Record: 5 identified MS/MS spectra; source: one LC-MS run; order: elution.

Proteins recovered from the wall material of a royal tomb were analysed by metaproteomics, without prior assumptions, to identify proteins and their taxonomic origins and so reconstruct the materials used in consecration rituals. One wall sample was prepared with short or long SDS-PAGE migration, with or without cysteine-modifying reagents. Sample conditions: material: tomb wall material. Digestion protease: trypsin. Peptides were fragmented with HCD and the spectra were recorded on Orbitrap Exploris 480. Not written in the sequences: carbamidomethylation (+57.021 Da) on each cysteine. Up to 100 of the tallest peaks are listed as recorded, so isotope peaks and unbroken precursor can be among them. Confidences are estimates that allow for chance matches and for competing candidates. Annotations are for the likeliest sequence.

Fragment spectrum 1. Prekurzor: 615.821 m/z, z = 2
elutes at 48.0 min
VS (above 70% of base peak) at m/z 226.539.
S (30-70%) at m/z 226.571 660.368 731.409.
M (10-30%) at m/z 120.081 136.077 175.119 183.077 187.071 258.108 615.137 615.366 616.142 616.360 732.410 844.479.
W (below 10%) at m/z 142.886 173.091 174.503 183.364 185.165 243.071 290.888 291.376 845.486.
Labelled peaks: y1 +R (175.119); y6 (660.368); y7 +A (731.409); b2 +EG (187.071); b3 +A (258.108); y7 iso1 (732.410)
Top candidate: EGAEIAIAVSDR
Reliability: 99%
Mods: none
Calculated monoisotopic mass: 1229.6252 Da

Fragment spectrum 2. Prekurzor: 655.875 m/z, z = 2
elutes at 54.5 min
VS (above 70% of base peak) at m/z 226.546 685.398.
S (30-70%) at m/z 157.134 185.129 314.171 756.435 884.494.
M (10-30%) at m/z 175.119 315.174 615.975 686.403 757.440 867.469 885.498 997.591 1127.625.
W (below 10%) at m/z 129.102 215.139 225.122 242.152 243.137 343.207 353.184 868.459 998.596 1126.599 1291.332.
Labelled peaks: y1 +R (175.119); y6 (685.398); y7 +A (756.435); y8 +Q (884.494); b2 +AL (185.129); b3 +E (314.171); y8-NH3 (867.469); a2 (157.134); b3 iso1 (315.174); y6 iso1 (686.403); y7 iso1 (757.440); y8 iso1 (885.498)
Top candidate: ALELQAPSVVQR
Reliability: 99%
Mods: none
Calculated monoisotopic mass: 1309.7354 Da

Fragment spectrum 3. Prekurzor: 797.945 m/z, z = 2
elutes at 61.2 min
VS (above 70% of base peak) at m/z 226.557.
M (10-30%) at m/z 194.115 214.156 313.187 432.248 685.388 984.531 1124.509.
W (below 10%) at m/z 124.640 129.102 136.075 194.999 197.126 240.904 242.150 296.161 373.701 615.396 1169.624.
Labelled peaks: y4 (432.248); y7 +PGV (685.388); y10 +GLE (984.531); y12 +NA (1169.624); b2 +QI (242.150); b3 +A (313.187); y1-H2O (129.102); b3-NH3 (296.161); a2 (214.156)
Top candidate: QIALNAGLEPGVVADK
Reliability: 90%
Mods: none
Calculated monoisotopic mass: 1593.8726 Da

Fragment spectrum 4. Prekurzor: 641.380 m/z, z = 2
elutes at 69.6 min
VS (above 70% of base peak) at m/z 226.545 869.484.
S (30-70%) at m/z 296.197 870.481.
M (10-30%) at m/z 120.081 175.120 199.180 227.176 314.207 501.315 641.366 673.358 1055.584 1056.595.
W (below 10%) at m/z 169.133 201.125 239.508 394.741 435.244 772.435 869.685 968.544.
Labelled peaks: y1 +R (175.120); y4 +PTK (501.315); y7 +SSP (772.435); y8 +P (869.484); y8²⁺ (435.244); y9 +V (968.544); b3 +LVT (314.207); b3-H2O (296.197); internal-VT (201.125); y8 iso1 (870.481)
Top candidate: LVTVPSSPPTKR
Reliability: 90%
Mods: none
Calculated monoisotopic mass: 1280.7452 Da

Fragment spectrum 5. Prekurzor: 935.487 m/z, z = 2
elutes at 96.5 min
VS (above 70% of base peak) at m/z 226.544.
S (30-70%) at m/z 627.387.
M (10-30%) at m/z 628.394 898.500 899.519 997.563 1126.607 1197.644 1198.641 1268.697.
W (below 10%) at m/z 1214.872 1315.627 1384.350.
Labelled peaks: y5 (627.387); y8 +GVD (898.500); y9 +V (997.563); y10 +E (1126.607); y11 +A (1197.644); y12 +A (1268.697); y5 iso1 (628.394); y11 iso1 (1198.641)
Top candidate: LMDELAAEVGVDPLEIR
Reliability: 90%
Mods: none
Calculated monoisotopic mass: 1868.9554 Da